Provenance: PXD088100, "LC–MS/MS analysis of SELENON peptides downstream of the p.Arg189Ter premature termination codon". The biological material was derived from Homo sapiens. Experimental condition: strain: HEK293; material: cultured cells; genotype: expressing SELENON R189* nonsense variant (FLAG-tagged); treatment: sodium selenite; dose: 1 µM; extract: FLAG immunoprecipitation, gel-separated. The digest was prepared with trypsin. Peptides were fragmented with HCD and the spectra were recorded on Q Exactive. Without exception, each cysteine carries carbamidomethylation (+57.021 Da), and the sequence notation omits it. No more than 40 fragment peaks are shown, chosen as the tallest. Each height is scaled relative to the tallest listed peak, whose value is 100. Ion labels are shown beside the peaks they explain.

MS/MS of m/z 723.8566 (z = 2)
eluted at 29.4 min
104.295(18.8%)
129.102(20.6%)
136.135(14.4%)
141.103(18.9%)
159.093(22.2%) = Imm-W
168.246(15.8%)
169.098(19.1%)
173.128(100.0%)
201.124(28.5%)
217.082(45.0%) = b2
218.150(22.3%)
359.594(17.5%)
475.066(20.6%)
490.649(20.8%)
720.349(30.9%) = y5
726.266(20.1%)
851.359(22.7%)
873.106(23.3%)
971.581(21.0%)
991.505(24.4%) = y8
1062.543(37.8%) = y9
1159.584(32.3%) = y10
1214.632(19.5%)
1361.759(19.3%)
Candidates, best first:
1) TDAPASALWDIMR, probability 90%
Modifications: none
Calculated mass: 1445.6973 Da
Mass error: +0.9 ppm
Bonds covered: 5 of 12
Protein match: tRNA (guanine(26)-N(2))-dimethyltransferase (TRMT1, Q9NXH9)
Taxon: Homo sapiens
Order not shown by the fragments: T1-D2, S6-L8, W9-R13